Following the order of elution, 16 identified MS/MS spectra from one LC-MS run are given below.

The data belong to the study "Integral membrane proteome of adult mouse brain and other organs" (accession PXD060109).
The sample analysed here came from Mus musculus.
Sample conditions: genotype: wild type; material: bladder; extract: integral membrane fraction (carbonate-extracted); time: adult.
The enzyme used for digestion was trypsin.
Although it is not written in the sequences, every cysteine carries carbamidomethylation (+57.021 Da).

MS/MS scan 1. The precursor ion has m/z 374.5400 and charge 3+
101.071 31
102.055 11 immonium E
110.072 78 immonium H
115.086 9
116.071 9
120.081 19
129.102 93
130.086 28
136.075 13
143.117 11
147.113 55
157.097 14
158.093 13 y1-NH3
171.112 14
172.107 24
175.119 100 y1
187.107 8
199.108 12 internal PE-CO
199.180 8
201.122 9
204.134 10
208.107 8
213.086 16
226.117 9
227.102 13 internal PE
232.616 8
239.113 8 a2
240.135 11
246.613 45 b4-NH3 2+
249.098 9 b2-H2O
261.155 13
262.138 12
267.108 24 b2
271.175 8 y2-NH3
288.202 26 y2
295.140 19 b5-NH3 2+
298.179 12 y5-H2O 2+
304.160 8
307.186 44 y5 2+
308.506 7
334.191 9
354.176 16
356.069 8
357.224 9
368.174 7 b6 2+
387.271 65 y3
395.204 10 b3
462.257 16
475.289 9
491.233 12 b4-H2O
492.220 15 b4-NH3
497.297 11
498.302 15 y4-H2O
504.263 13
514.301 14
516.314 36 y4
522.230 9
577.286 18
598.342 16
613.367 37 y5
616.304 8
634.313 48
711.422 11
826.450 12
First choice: HEKNPEVLR
Confidence in the match: 99%
Other candidates: nothing close
Theoretical neutral mass: 1120.5989 Da | Precursor mass error: -0.7 ppm | Share of listed intensity explained: 48% | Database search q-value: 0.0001

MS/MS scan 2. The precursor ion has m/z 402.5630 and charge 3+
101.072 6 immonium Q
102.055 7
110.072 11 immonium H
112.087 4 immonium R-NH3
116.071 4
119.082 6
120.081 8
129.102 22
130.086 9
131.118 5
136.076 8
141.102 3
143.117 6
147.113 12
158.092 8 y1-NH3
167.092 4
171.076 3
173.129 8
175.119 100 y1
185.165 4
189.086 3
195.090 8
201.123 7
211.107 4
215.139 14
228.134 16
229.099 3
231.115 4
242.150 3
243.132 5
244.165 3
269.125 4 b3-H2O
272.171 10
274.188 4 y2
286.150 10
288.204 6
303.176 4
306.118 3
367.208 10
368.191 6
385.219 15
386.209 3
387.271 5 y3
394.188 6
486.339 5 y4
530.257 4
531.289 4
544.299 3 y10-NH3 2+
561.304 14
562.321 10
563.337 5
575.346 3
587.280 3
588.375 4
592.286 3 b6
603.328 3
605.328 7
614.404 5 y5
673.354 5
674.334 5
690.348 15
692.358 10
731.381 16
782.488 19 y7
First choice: TQGHPAQVIVR
Confidence in the match: 99%
Other candidates: nothing close
Theoretical neutral mass: 1204.6677 Da | Precursor mass error: -0.4 ppm | Share of listed intensity explained: 33% | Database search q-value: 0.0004

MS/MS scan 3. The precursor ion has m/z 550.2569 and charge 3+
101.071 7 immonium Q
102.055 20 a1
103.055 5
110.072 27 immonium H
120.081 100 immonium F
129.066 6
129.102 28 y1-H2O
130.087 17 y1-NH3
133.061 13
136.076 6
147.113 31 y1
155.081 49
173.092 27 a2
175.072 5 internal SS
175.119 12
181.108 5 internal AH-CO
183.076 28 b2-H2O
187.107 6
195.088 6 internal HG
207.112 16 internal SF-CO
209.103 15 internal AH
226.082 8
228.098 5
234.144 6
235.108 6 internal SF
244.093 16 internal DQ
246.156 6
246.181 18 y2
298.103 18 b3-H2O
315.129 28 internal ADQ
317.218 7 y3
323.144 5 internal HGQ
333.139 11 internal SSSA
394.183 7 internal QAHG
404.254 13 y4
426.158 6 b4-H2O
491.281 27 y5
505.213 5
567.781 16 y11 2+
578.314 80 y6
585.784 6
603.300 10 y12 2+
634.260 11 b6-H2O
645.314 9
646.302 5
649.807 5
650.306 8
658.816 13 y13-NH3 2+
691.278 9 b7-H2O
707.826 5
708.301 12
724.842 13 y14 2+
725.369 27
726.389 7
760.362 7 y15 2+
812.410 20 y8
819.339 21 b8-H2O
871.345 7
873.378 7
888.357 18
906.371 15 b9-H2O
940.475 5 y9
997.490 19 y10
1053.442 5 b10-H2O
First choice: EADQAHGQSFSSSAVK
Confidence in the match: 99%
Other candidates: nothing close
Theoretical neutral mass: 1647.7489 Da | Precursor mass error: -0.0 ppm | Share of listed intensity explained: 75% | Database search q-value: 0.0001

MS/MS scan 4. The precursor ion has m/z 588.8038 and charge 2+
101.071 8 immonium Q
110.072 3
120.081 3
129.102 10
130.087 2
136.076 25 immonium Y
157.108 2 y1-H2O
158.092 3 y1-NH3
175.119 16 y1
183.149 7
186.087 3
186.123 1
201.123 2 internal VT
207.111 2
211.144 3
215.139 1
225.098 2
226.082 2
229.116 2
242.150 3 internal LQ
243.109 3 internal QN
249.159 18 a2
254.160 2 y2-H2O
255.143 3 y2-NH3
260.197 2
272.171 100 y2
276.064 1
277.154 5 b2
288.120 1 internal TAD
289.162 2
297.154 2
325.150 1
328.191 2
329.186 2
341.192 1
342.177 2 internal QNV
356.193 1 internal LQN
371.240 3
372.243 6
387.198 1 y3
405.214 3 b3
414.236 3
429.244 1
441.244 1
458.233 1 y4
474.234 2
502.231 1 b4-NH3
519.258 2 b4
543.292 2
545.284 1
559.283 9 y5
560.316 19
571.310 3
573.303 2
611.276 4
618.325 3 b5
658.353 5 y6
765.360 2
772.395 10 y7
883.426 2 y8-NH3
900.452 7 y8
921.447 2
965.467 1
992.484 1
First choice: YLQNVTADPR
Confidence in the match: 99%
Other candidates: nothing close
Theoretical neutral mass: 1175.5935 Da | Precursor mass error: -0.4 ppm | Share of listed intensity explained: 69% | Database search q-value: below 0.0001

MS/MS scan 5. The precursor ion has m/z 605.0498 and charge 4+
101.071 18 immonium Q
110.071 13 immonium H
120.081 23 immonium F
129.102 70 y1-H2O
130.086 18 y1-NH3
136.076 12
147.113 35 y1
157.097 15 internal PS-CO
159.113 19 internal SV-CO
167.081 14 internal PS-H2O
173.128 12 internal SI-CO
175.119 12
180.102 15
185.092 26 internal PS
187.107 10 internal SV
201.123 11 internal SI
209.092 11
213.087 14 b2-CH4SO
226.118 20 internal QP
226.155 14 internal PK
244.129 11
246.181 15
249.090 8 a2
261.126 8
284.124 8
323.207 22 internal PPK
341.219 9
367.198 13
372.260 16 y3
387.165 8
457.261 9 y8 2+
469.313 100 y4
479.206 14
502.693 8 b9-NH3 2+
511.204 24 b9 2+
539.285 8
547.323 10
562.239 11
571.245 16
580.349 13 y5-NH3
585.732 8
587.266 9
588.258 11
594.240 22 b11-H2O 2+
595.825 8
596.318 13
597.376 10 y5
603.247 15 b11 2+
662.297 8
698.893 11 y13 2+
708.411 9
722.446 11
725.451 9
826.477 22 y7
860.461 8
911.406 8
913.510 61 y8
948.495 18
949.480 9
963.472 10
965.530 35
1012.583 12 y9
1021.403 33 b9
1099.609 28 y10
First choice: M[+15.9949]ETTHSFGNPSISVSTQQPPKK
Confidence in the match: 90%
Other candidates: nothing close
Theoretical neutral mass: 2416.1693 Da | Precursor mass error: +0.3 ppm | Share of listed intensity explained: 68% | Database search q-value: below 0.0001

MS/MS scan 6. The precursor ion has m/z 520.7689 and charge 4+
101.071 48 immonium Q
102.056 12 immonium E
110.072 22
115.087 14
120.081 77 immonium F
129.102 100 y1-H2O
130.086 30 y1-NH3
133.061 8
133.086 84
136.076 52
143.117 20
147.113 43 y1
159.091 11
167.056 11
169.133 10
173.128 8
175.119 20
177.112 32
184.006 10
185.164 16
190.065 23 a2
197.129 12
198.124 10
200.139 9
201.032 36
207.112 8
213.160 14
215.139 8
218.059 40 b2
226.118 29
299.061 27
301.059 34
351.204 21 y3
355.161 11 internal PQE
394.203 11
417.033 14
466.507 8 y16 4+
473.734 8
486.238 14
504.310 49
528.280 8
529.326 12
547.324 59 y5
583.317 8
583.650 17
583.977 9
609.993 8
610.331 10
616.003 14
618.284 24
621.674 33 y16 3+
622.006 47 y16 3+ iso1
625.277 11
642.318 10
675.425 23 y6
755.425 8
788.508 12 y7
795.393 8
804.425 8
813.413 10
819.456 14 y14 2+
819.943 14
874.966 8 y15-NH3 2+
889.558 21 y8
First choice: GCPQEKEQSFTIKPVGFK
Confidence in the match: 90%
Other candidates: nothing close
Theoretical neutral mass: 2079.0459 Da | Precursor mass error: +0.3 ppm | Share of listed intensity explained: 45% | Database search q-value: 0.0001

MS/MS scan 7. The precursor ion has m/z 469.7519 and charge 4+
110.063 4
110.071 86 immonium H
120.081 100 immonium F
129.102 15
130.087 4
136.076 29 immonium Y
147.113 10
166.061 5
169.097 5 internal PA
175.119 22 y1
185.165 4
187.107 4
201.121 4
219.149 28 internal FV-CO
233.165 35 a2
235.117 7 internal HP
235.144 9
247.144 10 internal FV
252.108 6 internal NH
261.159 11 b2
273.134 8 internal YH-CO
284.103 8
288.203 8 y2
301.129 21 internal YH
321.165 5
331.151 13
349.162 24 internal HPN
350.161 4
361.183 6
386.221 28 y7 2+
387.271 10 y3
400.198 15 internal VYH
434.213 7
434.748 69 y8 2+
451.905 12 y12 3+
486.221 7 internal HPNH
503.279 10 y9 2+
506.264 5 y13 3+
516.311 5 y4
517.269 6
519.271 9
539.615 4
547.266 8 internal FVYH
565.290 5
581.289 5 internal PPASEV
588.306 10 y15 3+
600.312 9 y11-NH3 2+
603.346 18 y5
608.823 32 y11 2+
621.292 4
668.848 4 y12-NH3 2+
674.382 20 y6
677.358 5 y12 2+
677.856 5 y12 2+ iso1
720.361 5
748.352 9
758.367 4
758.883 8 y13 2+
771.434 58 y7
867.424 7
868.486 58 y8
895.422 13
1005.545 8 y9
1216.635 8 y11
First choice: LFVYHPNHPPASEVLR
Confidence in the match: 99%
Other candidates: nothing close
Theoretical neutral mass: 1874.9792 Da | Precursor mass error: -0.4 ppm | Share of listed intensity explained: 83% | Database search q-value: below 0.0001

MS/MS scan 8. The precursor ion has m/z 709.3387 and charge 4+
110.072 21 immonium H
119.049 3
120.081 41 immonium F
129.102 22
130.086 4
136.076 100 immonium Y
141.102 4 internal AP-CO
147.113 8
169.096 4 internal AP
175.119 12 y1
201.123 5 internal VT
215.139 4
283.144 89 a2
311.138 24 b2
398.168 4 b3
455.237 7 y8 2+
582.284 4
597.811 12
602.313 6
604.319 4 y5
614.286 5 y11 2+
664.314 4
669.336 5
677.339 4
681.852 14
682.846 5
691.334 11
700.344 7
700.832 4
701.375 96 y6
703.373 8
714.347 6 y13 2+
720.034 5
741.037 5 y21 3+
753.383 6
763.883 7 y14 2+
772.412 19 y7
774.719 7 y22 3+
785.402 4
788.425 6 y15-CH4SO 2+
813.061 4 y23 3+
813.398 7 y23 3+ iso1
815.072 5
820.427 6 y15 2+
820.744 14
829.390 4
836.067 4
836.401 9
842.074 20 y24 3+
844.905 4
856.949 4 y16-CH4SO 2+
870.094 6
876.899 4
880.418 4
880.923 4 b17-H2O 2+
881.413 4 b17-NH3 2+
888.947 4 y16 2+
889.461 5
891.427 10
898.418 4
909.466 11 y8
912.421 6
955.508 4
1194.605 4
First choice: YFSDTGGSDKHLVTVNGM[+15.9949]HAPGLCVR
Confidence in the match: 99%
Other candidates: nothing close
Theoretical neutral mass: 2833.3276 Da | Precursor mass error: -0.7 ppm | Share of listed intensity explained: 70% | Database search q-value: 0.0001

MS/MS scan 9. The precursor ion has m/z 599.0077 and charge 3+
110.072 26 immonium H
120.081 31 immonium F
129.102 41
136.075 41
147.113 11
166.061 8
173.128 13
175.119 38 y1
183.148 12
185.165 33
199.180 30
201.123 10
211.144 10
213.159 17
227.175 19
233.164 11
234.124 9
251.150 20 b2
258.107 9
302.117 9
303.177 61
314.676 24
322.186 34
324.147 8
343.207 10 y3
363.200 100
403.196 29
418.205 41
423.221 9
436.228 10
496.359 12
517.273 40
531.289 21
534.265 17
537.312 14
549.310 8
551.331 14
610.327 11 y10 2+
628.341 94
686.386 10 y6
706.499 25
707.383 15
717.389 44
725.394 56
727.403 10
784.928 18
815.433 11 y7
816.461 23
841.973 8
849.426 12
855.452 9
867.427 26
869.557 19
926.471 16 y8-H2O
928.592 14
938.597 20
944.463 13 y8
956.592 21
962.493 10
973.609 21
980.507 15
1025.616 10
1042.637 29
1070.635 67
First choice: LHVLLFKEETEIPAR
Confidence in the match: 90%
Other candidates: nothing close
Theoretical neutral mass: 1794.0040 Da | Precursor mass error: -1.5 ppm | Share of listed intensity explained: 13% | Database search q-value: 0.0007
Probable co-eluting peptide: HAQVISSSGIVSLGIGDR [z=3] - b4 436.228, y5 517.273, y7 717.389, y8 816.461, b9 867.427

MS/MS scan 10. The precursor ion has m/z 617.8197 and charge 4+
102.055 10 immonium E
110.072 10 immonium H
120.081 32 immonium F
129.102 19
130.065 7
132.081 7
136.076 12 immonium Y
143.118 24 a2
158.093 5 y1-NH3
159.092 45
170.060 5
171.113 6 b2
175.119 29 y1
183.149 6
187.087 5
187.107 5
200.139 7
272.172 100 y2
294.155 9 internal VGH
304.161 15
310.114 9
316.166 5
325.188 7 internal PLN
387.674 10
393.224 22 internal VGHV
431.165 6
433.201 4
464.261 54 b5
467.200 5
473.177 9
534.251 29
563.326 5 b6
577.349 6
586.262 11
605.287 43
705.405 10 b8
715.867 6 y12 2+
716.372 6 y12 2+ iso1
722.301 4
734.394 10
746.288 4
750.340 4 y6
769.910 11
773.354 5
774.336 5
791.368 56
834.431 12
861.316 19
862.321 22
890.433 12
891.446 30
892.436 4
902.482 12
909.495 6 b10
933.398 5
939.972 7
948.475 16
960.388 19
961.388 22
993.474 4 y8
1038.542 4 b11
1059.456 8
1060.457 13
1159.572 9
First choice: GIVGHVAAFGEPLNIKDAYEDPR
Confidence in the match: 90%
Other candidates: nothing close
Theoretical neutral mass: 2467.2496 Da | Precursor mass error: +0.0 ppm | Share of listed intensity explained: 39% | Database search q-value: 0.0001
Probable co-eluting peptide: GDHYLCDVVWATEER [z=3] - y2 304.161, b3 310.114, y3 433.201, b4 473.177, y4 534.251, b5 586.262, y5 605.287, b6 746.288, y6 791.368, b7 861.316, y7 890.433, b8 960.388, b9 1059.456

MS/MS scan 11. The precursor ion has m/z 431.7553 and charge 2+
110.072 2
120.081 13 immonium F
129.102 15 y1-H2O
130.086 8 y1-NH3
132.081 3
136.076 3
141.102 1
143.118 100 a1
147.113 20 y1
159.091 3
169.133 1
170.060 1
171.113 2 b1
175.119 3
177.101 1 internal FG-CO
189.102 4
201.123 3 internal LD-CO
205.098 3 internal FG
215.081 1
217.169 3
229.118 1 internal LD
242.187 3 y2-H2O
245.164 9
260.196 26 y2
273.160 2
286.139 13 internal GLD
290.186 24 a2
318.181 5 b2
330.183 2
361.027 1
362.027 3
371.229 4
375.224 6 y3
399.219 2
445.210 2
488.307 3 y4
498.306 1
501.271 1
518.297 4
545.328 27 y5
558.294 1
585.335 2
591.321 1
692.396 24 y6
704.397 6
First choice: [+42.0106]-KFGLDLK
Confidence in the match: 95%
Other candidates: nothing close
Theoretical neutral mass: 861.4960 Da | Precursor mass error: +0.0 ppm | Share of listed intensity explained: 82% | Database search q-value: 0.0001

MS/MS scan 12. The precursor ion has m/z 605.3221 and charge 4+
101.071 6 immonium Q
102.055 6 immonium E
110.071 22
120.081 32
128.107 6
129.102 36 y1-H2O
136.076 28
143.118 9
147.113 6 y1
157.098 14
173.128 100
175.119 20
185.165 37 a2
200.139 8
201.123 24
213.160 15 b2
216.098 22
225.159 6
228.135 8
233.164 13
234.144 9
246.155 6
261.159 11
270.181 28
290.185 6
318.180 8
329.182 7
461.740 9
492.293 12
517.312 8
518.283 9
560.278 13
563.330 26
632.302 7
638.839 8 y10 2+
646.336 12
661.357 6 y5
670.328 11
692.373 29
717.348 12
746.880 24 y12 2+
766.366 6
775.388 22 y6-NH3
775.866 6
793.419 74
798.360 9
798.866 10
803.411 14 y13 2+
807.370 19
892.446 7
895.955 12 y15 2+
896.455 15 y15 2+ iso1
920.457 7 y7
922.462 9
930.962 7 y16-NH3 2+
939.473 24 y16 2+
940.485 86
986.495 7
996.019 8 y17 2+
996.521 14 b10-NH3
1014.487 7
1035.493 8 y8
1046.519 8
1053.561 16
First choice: LVTNLSGQLSELKDQMTEQRK
Confidence in the match: 99%
Other candidates: nothing close
Theoretical neutral mass: 2417.2584 Da | Precursor mass error: +0.4 ppm | Share of listed intensity explained: 25% | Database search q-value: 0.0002

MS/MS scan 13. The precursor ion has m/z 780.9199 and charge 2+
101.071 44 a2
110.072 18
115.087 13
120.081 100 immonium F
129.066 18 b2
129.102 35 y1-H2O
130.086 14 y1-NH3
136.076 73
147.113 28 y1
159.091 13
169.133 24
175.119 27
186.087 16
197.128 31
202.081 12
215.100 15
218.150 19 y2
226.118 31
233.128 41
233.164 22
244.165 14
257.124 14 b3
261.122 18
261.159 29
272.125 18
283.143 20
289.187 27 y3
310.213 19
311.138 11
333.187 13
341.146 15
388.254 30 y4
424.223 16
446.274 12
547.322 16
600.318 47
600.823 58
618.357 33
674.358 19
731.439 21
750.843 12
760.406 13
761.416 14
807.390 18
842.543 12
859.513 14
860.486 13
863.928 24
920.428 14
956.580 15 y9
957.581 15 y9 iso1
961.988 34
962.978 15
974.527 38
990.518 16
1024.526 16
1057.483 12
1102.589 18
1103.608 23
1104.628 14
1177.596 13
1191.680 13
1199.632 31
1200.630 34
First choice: AGQNSFNLELVVAAK
Confidence in the match: 99%
Other candidates: nothing close
Theoretical neutral mass: 1559.8308 Da | Precursor mass error: -3.5 ppm | Share of listed intensity explained: 24% | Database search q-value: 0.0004

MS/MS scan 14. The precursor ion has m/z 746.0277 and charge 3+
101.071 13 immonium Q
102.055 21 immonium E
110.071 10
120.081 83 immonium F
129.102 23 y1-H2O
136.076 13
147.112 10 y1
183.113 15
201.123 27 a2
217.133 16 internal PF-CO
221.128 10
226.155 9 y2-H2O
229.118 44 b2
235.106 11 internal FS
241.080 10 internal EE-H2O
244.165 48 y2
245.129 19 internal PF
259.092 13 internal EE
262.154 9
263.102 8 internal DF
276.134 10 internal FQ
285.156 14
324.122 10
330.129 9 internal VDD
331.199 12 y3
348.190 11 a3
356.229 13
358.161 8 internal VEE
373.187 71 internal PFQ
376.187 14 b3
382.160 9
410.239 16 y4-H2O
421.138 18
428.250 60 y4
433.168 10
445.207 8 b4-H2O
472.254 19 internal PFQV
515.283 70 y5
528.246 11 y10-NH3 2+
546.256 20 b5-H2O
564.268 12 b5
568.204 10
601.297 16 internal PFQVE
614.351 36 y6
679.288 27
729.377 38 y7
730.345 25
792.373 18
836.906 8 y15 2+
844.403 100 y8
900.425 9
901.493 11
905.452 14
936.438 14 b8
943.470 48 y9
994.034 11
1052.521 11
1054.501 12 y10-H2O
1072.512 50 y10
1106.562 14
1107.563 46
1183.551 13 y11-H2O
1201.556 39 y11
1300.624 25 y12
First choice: IDFSTPFQVEEVDDVSPSPK
Confidence in the match: 99%
Other candidates: nothing close
Theoretical neutral mass: 2235.0583 Da | Precursor mass error: +1.3 ppm | Share of listed intensity explained: 77% | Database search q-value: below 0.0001

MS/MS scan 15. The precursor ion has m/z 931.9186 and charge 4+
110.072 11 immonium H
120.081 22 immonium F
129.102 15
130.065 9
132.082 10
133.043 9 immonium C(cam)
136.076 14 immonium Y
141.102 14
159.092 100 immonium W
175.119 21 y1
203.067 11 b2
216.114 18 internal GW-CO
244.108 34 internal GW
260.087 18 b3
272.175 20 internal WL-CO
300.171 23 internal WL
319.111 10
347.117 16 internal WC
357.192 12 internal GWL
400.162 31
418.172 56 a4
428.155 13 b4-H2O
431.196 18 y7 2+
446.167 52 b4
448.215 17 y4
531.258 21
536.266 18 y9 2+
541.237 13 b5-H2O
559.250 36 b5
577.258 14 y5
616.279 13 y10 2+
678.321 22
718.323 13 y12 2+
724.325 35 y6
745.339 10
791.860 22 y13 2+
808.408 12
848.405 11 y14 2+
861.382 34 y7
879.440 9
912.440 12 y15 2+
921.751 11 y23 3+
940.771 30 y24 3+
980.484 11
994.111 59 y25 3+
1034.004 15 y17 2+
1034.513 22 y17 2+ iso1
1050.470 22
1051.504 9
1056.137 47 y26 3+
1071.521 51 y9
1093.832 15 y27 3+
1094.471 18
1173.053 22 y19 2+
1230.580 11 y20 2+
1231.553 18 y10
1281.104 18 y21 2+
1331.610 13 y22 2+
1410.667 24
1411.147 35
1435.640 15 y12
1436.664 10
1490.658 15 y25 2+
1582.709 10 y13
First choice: SDGWLWCGTTTDYDKDKLFGFCPLHFEGSER
Confidence in the match: 99%
Other candidates: nothing close
Theoretical neutral mass: 3723.6399 Da | Precursor mass error: +1.5 ppm | Share of listed intensity explained: 79% | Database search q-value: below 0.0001
Probable co-eluting peptide: EKLCYVALDFENEMATAASSSSLEK [z=3] - b4 531.258, y8 808.408, y9 879.440, y10 980.484

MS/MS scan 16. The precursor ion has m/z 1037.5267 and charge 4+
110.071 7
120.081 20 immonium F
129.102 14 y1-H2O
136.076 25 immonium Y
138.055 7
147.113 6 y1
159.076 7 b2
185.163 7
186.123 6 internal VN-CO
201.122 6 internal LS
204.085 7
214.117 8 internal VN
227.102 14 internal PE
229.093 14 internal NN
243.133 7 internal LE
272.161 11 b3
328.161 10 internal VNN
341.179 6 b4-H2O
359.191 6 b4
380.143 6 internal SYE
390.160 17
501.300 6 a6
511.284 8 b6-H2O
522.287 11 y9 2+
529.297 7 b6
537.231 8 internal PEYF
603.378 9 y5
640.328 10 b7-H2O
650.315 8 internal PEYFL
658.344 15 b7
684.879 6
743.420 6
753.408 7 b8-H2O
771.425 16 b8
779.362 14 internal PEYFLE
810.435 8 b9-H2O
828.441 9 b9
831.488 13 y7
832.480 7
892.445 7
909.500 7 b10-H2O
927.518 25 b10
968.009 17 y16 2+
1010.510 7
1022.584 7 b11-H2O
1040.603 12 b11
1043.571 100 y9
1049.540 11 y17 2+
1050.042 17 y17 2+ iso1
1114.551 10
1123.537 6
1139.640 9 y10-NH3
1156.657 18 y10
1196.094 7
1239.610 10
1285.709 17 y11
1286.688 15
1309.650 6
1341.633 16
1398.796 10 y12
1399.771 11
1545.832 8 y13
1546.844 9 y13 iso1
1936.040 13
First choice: TGLSGLEIGVLVNNVGM[+15.9949]SYEYPEYFLEIPDLDNTIKK
Confidence in the match: 99%
Other candidates: nothing close
Theoretical neutral mass: 4146.0759 Da | Precursor mass error: +0.4 ppm | Share of listed intensity explained: 77% | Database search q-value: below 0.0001